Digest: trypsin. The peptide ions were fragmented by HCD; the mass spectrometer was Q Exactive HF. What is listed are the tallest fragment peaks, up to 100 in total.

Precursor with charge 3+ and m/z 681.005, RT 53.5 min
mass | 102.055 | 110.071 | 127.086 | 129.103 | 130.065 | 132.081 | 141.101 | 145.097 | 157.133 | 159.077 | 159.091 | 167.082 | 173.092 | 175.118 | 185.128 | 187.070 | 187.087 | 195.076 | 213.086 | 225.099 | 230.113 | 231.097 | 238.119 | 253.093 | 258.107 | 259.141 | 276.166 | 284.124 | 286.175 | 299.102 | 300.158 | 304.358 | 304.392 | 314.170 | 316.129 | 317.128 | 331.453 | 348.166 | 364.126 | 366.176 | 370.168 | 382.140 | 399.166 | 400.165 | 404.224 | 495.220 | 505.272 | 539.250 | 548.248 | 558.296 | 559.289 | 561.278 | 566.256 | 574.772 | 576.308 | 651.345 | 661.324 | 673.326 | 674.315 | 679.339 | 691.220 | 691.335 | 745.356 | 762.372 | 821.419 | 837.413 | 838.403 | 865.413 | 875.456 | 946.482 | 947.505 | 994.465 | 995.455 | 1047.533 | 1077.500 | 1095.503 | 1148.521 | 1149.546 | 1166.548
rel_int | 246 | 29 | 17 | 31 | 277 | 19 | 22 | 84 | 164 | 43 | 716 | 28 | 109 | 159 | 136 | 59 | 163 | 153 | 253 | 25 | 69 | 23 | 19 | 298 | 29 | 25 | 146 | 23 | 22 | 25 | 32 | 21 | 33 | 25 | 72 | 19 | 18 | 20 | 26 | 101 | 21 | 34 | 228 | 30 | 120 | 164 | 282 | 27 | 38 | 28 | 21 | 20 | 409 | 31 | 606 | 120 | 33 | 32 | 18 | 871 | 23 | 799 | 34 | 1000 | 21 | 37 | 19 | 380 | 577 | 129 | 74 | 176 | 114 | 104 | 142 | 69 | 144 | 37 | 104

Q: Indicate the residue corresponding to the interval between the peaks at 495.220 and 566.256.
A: Gap of 71.036 observed, consistent with residue mass 71.037 for alanine (A).

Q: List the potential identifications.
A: DHLEALWQ[Deamidated]TALADATQTR
Match confidence: 0.99

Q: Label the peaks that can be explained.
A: 175.118 = y1; 276.166 = y2; 404.224 = y3; 505.272 = y4; 576.308 = y5; 691.335 = y6; 762.372 = y7; 875.456 = y8; 1047.533 = y10; 253.093 = b2; 366.176 = b3; 495.220 = b4; 566.256 = b5; 679.339 = b6; 865.413 = b7; 994.465 = b8; 1095.503 = b9; 1166.548 = b10; 259.141 = y2-NH3; 558.296 = y5-H2O; 673.326 = y6-H2O; 674.315 = y6-NH3; 348.166 = b3-H2O; 661.324 = b6-H2O; 1077.500 = b9-H2O; 539.250 = b9-H2O(2+); 574.772 = b10-H2O(2+); 225.099 = a2; 651.345 = a6; 145.097 = internal-TA-CO; 157.133 = internal-AL-CO; 159.077 = internal-AD-CO; 173.092 = internal-TA; 185.128 = internal-AL; 187.070 = internal-AD; 213.086 = internal-Q[Deamidated]T-H2O; 230.113 = internal-TQ; 231.097 = internal-Q[Deamidated]T; 258.107 = internal-ADA; 286.175 = internal-TAL; 314.170 = internal-LEA; 316.129 = internal-WQ[Deamidated]; 102.055 = imm(E); 110.071 = imm(H); 159.091 = imm(W)

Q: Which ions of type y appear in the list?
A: y1, y2, y3, y4, y5, y6, y7, y8 and y10.

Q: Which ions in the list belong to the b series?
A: b2, b3, b4, b5, b6, b7, b8, b9 and b10.

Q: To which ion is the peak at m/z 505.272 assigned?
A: The peak at m/z 505.272 is the ion y4, which here means the last 4 residues (TQTR), charge 1+.

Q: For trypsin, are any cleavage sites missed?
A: None present.